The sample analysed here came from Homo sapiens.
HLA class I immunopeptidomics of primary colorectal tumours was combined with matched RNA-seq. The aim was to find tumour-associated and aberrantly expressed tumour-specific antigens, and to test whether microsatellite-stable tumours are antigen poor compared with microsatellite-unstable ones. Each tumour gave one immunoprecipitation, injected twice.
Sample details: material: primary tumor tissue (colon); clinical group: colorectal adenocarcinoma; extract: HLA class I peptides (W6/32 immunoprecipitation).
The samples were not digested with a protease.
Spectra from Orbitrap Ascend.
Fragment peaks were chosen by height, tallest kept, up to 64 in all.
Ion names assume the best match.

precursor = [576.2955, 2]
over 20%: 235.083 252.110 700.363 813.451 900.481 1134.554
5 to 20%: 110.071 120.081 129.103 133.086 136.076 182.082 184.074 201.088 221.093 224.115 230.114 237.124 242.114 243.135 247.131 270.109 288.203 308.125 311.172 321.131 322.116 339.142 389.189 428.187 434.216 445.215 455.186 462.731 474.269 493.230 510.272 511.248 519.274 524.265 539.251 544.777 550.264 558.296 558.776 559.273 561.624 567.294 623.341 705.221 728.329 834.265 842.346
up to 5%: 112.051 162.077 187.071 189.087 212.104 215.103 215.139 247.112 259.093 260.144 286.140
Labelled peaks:
* 900.481 = y8
* 700.363 = y6
* 252.110 = b2
* 813.451 = y7
* 235.083 = b2-NH3
* 519.274 = y9++
* 339.142 = b3
* 434.216 = b4-H2O
* 321.131 = b3-H2O
* 474.269 = y4
* 110.071 = imm(H)
* 288.203 = y2
* 224.115 = a2
* 567.294 = precursor-H2O++
* 510.272 = y9-H2O++
* 201.088 = int. EA
* 322.116 = b3-NH3
* 187.071 = int. AD
Match: NHSLPEADRI (very strong)
Modifications: none; Molecular formula: C48H78N16O17; Theoretical neutral mass: 1150.5731 Da; Precursor error: +2.9 ppm; Explained intensity: 49%; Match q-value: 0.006; Protein match: Testis-specific Y-encoded-like protein 2 (TSPYL2, Q9H2G4); Organism: Homo sapiens; Precursor neutral mass: 1150.576 Da; Stretches of unproven order: P5-E6, A7-D8, R9-I10